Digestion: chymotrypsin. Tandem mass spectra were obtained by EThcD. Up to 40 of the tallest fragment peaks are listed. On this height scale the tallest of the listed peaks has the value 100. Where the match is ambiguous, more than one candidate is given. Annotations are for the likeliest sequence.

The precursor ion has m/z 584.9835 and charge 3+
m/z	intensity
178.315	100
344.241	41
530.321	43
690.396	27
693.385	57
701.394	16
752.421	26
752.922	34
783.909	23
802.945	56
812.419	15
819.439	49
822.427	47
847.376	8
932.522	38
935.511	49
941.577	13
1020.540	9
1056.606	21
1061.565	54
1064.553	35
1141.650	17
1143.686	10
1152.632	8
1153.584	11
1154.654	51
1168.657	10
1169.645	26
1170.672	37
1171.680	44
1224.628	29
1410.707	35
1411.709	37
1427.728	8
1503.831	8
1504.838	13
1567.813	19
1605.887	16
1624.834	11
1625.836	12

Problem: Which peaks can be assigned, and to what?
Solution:
690.396: z6
819.439: z7 +E
932.522: z8 +I
1061.565: z9 +E
1224.628: z10 +Y
1410.707: z11 +W
783.909: z12^2+ +R
812.419: z13^2+ +G
344.241: c3 +LGR
530.321: c4 +W
693.385: c5 +Y
822.427: c6 +E
935.511: c7 +I
1064.553: c8 +E
1503.831: c12
752.421: c12^2+
802.945: c13^2+ +T
1411.709: z11+H
1567.813: z12+H
1624.834: z13+H
752.922: c12^2+ 13C
1504.838: c12 13C
1625.836: z13+H 13C

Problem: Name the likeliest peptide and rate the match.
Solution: LGRWYEIEKIPTTF
P(correct): 99%

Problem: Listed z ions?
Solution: z6, z7, z8, z9, z10, z11, z12 and z13.

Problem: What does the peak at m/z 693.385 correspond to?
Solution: What appears at m/z 693.385 is c5, namely the first 5 residues (LGRWY), charge 1+.

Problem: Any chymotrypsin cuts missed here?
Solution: The enzyme failed to cut after L1, W4 and Y5, giving a count of 3.